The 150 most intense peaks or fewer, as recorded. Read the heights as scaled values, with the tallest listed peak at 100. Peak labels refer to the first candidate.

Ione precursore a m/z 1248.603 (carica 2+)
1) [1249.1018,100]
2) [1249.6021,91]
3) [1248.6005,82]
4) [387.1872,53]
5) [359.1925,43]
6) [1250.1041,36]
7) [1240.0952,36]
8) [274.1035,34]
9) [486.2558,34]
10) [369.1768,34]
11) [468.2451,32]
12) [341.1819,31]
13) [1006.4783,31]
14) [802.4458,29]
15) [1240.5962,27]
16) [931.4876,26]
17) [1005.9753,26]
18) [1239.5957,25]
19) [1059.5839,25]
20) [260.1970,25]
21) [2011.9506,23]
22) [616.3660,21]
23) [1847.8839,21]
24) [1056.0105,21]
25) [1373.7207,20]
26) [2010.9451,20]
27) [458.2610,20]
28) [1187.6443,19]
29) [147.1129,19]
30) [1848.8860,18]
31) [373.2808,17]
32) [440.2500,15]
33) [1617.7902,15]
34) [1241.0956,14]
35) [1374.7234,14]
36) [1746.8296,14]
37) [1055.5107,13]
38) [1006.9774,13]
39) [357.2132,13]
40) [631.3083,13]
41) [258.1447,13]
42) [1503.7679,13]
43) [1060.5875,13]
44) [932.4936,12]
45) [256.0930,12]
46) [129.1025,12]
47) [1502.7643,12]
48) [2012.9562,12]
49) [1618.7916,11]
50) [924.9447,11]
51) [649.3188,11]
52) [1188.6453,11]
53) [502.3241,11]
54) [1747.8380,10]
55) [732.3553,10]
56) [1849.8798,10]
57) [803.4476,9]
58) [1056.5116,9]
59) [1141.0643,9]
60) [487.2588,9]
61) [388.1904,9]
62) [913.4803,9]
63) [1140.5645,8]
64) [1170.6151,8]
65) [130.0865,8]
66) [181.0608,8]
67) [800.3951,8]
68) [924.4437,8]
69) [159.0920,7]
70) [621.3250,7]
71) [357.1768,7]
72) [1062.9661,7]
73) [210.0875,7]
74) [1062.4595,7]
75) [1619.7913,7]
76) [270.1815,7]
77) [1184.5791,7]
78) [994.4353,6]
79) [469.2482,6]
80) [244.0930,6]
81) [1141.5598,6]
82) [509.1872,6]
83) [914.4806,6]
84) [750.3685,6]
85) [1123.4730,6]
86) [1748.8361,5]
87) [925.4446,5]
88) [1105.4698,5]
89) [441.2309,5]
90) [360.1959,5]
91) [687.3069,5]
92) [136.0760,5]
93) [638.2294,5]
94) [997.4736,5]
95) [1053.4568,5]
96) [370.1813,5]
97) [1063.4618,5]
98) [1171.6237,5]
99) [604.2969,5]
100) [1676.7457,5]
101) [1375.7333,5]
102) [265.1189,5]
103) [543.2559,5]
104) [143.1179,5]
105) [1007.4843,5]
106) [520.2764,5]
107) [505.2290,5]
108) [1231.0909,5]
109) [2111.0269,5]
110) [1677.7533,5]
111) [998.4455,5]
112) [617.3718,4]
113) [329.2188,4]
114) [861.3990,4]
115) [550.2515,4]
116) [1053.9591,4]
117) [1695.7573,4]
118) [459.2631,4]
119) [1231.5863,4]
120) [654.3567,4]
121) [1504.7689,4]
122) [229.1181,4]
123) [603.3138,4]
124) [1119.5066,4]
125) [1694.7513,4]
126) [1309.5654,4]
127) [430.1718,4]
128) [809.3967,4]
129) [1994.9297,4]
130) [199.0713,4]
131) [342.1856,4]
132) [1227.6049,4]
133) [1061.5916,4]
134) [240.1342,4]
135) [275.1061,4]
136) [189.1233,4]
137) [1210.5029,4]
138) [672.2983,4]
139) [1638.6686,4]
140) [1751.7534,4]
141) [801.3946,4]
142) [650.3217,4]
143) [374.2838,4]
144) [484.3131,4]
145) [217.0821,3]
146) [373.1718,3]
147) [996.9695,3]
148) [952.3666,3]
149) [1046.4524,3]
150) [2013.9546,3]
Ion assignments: 147.1129 [y1 +K], 260.1970 [y2 +I], 373.2808 [y3 +L], 502.3241 [y4 +E], 616.3660 [y5 +N], 802.4458 [y6 +W], 931.4876 [y7 +E], 1059.5839 [y8 +K], 1187.6443 [y9 +Q], 1373.7207 [y10 +W], 1502.7643 [y11 +E], 1617.7902 [y12 +D], 809.3967 [y12(2+)], 1746.8296 [y13 +E], 1847.8839 [y14 +T], 924.4437 [y14(2+)], 2010.9451 [y15 +Y], 1005.9753 [y15(2+)], 1055.5107 [y16(2+) +V], 1140.5645 [y18(2+) +GL], 217.0821 [b2 +ES], 274.1035 [b3 +G], 387.1872 [b4 +L], 486.2558 [b5 +V], 649.3188 [b6 +Y], 750.3685 [b7 +T], 994.4353 [b9 +ED], 1123.4730 [b10 +E], 1309.5654 [b11 +W], 1694.7513 [b14 +QKE], 1062.4595 [b17(2+) +WNE], 129.1025 [y1-H2O], 130.0865 [y1-NH3], 484.3131 [y4-H2O], 913.4803 [y7-H2O], 1170.6151 [y9-NH3], 800.3951 [y12-H2O(2+)], 996.9695 [y15-H2O(2+)], 199.0713 [b2-H2O], 256.0930 [b3-H2O], 369.1768 [b4-H2O], 468.2451 [b5-H2O], 631.3083 [b6-H2O], 732.3553 [b7-H2O], 861.3990 [b8-H2O], 1105.4698 [b10-H2O], 1676.7457 [b14-H2O], 1053.4568 [b17-H2O(2+)], 359.1925 [a4], 458.2610 [a5], 621.3250 [a6], 1239.5957 [precursor-H2O(2+)], 1248.6005 [precursor(2+)], 240.1342 [int KE-H2O], 244.0930 [int NE], 258.1447 [int KE], 265.1189 [int YT], 270.1815 [int GLV], 357.1768 [int NEL], 357.2132 [int SGLV], 430.1718 [int EWN], 509.1872 [int YTED], 543.2559 [int WNEL], 136.0760 [immonium Y], 159.0920 [immonium W], 275.1061 [b3 isotope], 360.1959 [a4 isotope], 370.1813 [b4-H2O isotope], 374.2838 [y3 isotope], 388.1904 [b4 isotope], 459.2631 [a5 isotope], 469.2482 [b5-H2O isotope], 487.2588 [b5 isotope], 617.3718 [y5 isotope], 650.3217 [b6 isotope], 803.4476 [y6 isotope], 914.4806 [y7-H2O isotope], 924.9447 [y14(2+) isotope], 925.4446 [y14(2+) 2nd isotope], 932.4936 [y7 isotope], 997.4736 [y15-H2O(2+) isotope], 1006.4783 [y15(2+) isotope], 1006.9774 [y15(2+) 2nd isotope], 1007.4843 [y15(2+) 3rd isotope], 1053.9591 [b17-H2O(2+) isotope], 1056.0105 [y16(2+) isotope], 1056.5116 [y16(2+) 2nd isotope], 1060.5875 [y8 isotope], 1061.5916 [y8 2nd isotope], 1062.9661 [b17(2+) isotope], 1063.4618 [b17(2+) 2nd isotope], 1141.0643 [y18(2+) isotope], 1141.5598 [y18(2+) 2nd isotope], 1171.6237 [y9-NH3 isotope], 1188.6453 [y9 isotope], 1240.0952 [precursor-H2O(2+) isotope], 1240.5962 [precursor-H2O(2+) 2nd isotope], 1241.0956 [precursor-H2O(2+) 3rd isotope], 1249.1018 [precursor(2+) isotope], 1249.6021 [precursor(2+) 2nd isotope], 1250.1041 [precursor(2+) 3rd isotope], 1374.7234 [y10 isotope], 1375.7333 [y10 2nd isotope], 1503.7679 [y11 isotope], 1504.7689 [y11 2nd isotope], 1618.7916 [y12 isotope], 1619.7913 [y12 2nd isotope], 1677.7533 [b14-H2O isotope], 1695.7573 [b14 isotope], 1747.8380 [y13 isotope], 1748.8361 [y13 2nd isotope], 1848.8860 [y14 isotope], 1849.8798 [y14 2nd isotope], 2011.9506 [y15 isotope], 2012.9562 [y15 2nd isotope], 2013.9546 [y15 3rd isotope]
Proposed sequence: ESGLVYTEDEWQKEWNELIK (0.99)
Mods: none | Source protein: OTU domain-containing protein 7B (OTUD7B, Q6GQQ9) | Protein positions: 244-263 | Organism: Homo sapiens

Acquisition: The sample under study is from Homo sapiens. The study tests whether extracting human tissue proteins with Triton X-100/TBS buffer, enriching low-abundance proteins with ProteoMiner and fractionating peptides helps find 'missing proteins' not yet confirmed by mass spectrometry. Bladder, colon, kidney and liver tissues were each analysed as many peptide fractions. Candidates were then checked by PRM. The sample: material: bladder tissue; method: LC-MS/MS, Q Exactive HF. Digestion of the proteins employed trypsin. How were the ions fragmented? By HCD.